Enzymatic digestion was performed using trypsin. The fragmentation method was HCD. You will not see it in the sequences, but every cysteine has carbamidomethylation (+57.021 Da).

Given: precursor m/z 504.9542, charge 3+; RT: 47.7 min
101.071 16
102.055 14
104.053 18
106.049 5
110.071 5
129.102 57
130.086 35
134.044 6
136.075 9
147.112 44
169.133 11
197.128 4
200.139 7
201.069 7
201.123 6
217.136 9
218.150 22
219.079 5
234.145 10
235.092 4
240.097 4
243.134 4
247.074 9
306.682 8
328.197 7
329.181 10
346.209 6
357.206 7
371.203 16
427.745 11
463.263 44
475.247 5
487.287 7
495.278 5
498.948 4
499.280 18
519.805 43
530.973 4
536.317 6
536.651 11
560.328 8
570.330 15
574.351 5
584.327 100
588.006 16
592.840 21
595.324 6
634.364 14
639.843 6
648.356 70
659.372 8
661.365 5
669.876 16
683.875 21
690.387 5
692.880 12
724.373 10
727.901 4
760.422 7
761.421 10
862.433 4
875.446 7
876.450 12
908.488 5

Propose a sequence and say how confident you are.
RRVAEELALEQAK
Probability correct: 0.99

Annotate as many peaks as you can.
101.071 = immonium Q; 102.055 = immonium E; 129.102 = y1-H2O; 130.086 = y1-NH3; 147.112 = y1; 200.139 = y2-H2O; 201.123 = y2-NH3; 218.150 = y2; 243.134 = internal EL; 306.682 = b5^2; 328.197 = y3-H2O; 329.181 = y3-NH3; 346.209 = y3; 371.203 = b6^2; 427.745 = b7^2; 463.263 = b8^2; 475.247 = y4; 498.948 = prec-H2O^3; 499.280 = prec-NH3^3; 519.805 = b9^2; 570.330 = y5-H2O; 584.327 = b10^2; 639.843 = b11-NH3^2; 648.356 = b11^2; 659.372 = y6; 669.876 = y12-H2O^2; 683.875 = b12^2; 724.373 = b6-NH3; 908.488 = b8-NH3

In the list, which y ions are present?
y1, y2, y3, y4 and y6.

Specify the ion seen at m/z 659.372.
The ion at m/z 659.372 is y6, corresponding to the last 6 residues (ALEQAK), charge 1+.

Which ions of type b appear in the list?
b5, b6, b7, b8, b9, b10, b11 and b12.

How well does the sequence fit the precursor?
The calculated m/z comes out at 504.9546, for an error of -0.8 ppm.